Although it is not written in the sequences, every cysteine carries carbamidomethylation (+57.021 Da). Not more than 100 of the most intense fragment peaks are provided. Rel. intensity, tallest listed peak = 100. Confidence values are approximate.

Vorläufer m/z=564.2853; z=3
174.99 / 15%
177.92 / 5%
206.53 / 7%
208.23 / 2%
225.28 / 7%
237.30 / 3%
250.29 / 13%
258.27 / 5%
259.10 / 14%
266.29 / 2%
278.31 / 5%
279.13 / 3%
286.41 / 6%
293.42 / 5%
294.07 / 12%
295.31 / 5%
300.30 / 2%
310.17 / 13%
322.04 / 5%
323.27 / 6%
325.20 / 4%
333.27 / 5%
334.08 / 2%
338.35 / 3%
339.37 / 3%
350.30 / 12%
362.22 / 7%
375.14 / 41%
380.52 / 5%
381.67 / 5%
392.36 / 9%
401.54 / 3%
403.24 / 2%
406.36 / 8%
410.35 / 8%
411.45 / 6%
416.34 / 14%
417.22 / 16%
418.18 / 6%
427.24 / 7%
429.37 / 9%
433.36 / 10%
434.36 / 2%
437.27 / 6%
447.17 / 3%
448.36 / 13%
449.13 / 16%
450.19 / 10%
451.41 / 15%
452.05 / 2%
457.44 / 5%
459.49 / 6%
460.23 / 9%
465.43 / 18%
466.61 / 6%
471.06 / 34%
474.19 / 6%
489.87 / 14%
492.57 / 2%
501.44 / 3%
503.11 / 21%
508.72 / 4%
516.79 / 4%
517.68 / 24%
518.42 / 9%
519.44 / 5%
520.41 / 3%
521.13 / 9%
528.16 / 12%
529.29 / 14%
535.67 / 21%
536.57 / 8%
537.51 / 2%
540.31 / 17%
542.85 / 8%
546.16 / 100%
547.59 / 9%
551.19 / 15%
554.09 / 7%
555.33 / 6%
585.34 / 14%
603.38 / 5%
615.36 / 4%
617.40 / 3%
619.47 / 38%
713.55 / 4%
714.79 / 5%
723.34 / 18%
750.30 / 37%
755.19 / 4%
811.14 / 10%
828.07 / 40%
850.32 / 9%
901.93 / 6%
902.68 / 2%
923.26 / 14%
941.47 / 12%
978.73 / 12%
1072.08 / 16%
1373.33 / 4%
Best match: DINELQDIMPEVFK (0.90)
Mass error: +3.4 ppm
Share of listed intensity explained: 24%
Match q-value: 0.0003
Neutral mass: 1689.834 Da
Stretches of unproven order: D1-Q6, P10-V12, F13-K14
What each peak is: y2 (294.07) | y5 (619.47) | y5++ (310.17) | y6 (750.30) | y8++ (489.87) | b7 (828.07) | b8 (941.47) | b8++ (471.06) | y3-H2O (375.14) | b10++ or b5 (585.34)

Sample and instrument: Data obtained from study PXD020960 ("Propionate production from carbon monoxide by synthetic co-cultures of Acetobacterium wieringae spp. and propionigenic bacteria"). Species listed for the study: Acetobacterium wieringae and Anaerotignum neopropionicum DSM 3847. Conditions of this sample: strain: Acetobacterium wieringae strain JM + Anaerotignum neopropionicum DSM 3847; material: cell pellet; treatment: carbon monoxide with 20 mM acetate; medium: basal medium with 1 mM formate, 0.1 g/L yeast extract, 20 mM acetate, CO/N2/CO2 (50:30:20) headspace; time: day 4; extract: SDS lysate, in-gel trypsin digest; fraction: gel slice 1. Proteins were subjected to digestion with trypsin. The measurements used LTQ Orbitrap as the mass spectrometer and CID for fragmentation. Fragment m/z values are accurate only to about 0.5.